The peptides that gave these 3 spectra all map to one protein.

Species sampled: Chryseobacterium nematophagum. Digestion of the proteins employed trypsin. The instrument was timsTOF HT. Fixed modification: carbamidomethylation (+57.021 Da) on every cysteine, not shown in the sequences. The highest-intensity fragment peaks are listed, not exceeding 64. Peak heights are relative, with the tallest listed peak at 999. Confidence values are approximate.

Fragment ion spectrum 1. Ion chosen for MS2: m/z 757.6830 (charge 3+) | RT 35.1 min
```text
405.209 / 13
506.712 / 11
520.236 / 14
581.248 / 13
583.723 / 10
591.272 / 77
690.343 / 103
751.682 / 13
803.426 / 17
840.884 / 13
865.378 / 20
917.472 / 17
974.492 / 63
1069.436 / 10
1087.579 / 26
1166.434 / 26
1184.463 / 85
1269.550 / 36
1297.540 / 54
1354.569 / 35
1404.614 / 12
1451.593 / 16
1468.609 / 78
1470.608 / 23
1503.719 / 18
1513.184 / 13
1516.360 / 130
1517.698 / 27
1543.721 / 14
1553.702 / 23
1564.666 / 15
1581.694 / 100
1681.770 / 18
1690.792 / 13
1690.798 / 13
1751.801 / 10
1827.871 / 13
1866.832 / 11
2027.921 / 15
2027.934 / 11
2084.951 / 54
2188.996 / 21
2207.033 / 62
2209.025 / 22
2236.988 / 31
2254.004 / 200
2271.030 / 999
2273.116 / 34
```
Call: WGAEHFHM(ox)GDIGNLVADNSGK (99%)
What each peak is:
2271.030 precursor
690.343 y7
1581.694 b14
1184.463 b10
1468.609 b13
591.272 y6
974.492 y10
2084.951 y20
1297.540 b11
1269.550 a11
1354.569 b12
1517.698 b14-CH4SO
1087.579 y11
1553.702 a14
865.378 b7
803.426 y8
917.472 y9
1451.593 b13-NH3
2027.921 y19
1564.666 b14-NH3
1543.721 y15
520.236 y5
581.248 b5
751.682 precursor-H2O^3
840.884 b15^2
405.209 y4
1690.792 y16
1404.614 b13-CH4SO
1866.832 b17
506.712 b8^2
1751.801 b16
583.723 b10-H2O^2
1069.436 b9

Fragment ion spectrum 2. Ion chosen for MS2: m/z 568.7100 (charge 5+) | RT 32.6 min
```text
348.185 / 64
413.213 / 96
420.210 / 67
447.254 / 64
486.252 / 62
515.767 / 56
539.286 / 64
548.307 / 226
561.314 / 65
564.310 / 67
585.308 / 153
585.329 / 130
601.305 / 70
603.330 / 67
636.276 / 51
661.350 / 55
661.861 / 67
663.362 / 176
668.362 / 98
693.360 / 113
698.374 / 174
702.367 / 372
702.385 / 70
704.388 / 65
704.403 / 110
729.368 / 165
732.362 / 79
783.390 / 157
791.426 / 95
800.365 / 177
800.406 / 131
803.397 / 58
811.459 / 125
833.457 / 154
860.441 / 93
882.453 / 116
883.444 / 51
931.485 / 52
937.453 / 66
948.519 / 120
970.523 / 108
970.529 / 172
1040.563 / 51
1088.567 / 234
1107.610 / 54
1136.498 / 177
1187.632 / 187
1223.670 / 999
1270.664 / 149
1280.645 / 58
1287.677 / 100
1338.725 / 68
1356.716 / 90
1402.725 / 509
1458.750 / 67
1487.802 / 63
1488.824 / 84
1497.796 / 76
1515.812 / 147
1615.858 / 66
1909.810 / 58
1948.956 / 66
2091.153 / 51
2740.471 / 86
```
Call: KEEVVM(ox)KLDVTNLTPGVHAVHIHEK (99%)
What each peak is:
1223.670 y11
1402.725 b12
1088.567 b9
1187.632 b10
663.362 y5
833.457 y7
585.308 b10-H2O^2
1270.664 b11-H2O
1515.812 b13
800.406 b14-NH3^2
585.329 b5
693.360 b19^3
970.523 y8
668.362 b6-CH4SO
413.213 y3
860.441 b7
732.362 b6
1497.796 b13-H2O
1338.725 b12-CH4SO
603.330 y11-H2O^2
561.314 int(PGVHAV)
486.252 b4
2091.153 y19-NH3

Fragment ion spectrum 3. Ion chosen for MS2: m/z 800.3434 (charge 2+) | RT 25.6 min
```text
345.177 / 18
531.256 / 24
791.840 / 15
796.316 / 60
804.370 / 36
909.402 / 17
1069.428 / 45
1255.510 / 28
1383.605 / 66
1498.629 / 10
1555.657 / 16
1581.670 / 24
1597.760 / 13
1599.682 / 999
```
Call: TDKWCIGCTDESK (99%)
What each peak is:
1599.682 precursor
1383.605 y11
796.316 y7
1069.428 y9
804.370 b6
1255.510 y10
531.256 b4
345.177 b3
909.402 y8
1498.629 y12

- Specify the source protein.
  Superoxide dismutase family protein (D1631_03185, A0A3M7TDQ3).

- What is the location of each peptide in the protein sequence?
  KEEVVMKLDVTNLTPGVHAVHIHEK (45-69), WGAEHFHMGDIGNLVADNSGK (94-114), TDKWCIGCTDESK (121-133).

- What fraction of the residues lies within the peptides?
  Residues covered: 59; residues in the protein: 167; coverage: 35%.